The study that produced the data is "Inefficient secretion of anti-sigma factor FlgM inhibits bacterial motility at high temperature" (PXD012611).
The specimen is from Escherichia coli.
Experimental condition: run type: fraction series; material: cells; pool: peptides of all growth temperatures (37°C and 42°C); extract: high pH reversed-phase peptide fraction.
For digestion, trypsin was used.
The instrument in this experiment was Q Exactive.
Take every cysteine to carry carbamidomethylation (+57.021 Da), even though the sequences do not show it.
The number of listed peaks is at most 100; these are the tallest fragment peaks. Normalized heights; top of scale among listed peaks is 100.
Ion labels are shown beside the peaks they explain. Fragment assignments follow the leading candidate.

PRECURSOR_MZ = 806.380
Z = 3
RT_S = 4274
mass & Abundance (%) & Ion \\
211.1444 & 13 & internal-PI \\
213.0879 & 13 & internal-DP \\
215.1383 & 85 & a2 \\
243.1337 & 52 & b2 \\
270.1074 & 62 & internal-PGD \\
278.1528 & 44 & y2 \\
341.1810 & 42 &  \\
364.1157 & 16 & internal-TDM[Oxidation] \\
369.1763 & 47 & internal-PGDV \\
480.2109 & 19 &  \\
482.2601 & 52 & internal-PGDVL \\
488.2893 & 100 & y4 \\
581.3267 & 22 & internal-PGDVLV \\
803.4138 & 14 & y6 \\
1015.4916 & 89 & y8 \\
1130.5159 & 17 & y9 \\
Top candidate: IEPGDVLVTDM[Oxidation]TDPDWEPIMK [high, 85%] or anything else [very low, 15%]
Mods: oxidation on M11; Share of listed intensity explained: 91%; Cleavages seen: 6 of 20; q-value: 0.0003; Taxon: Escherichia coli; Observed mass: 2416.118 Da